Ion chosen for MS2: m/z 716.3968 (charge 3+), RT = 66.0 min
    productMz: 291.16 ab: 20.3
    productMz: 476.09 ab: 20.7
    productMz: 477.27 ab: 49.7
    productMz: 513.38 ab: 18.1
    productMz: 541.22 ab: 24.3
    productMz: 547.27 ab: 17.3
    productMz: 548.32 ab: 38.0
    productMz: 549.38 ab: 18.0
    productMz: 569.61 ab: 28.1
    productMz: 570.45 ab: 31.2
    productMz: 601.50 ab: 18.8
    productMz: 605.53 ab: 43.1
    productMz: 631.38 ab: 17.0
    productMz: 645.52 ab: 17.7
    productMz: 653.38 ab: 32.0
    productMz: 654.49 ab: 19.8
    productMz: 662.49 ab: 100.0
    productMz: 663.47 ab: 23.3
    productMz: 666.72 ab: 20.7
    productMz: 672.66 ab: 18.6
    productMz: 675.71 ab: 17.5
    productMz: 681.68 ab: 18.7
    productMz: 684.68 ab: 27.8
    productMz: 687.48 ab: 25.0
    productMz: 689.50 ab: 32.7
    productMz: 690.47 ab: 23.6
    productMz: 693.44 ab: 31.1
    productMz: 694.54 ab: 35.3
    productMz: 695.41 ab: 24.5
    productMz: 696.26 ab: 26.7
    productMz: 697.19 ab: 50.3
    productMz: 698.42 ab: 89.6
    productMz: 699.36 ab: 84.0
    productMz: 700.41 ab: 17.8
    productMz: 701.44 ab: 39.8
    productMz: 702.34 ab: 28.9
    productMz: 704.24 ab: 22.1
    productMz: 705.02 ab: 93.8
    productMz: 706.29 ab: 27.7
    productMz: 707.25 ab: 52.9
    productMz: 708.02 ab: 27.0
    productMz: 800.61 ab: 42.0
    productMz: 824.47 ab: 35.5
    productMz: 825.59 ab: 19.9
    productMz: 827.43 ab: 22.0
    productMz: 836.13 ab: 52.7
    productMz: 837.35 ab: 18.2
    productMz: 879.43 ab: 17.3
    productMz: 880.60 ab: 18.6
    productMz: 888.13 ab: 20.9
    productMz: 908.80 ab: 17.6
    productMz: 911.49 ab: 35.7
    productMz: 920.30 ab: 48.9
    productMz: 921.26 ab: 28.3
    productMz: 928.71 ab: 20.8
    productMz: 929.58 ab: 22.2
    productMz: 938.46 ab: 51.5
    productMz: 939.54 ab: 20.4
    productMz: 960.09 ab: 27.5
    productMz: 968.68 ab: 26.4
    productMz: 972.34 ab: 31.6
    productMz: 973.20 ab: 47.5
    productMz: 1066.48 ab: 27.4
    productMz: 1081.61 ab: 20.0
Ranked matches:
* KGTLIAEPTGLGANIYASVSGK (99%)
Theoretical neutral mass: 2146.1634 Da
Bond coverage: 10 of 21
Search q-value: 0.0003
Protein match: Electron transfer protein (prdC, A0AAX3H034)
Protein positions: 29-50
Precursor neutral mass: 2146.169 Da
Ions assigned:
mz,ion
291.16,y3
477.27,y5
548.32,y6
824.47,y8
938.46,y9
1066.48,y11
513.38,b5
911.49,b9
968.68,b10
1081.61,b11
541.22,b11^2
605.53,b13^2
662.49,b14^2
800.61,b16^2
836.13,b17^2
879.43,b18^2
549.38,y6 M+1
825.59,y8 M+1
939.54,y9 M+1

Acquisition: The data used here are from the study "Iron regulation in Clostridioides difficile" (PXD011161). Sampled organism(s): Clostridioides difficile 050-P50-2011. Cells lysed by sonication in urea/thiourea/CHAPS buffer, acetone precipitation, SDS-PAGE with lanes cut into 10 slices, in-gel trypsin digestion; nanoLC (self-packed C18, 80 min acetic acid/acetonitrile gradient) on an Orbitrap Elite. Recorded for this sample: material: cells (cytoplasmic proteome); genotype: wild type; treatment: low iron; dose: 0.2 µM iron; time: exponential growth phase; medium: Clostridium difficile minimal medium (CDMM). The proteins were cleaved with trypsin. Acquisition: CID on LTQ Orbitrap Elite. The fragment scans are low resolution (about ±0.5 m/z).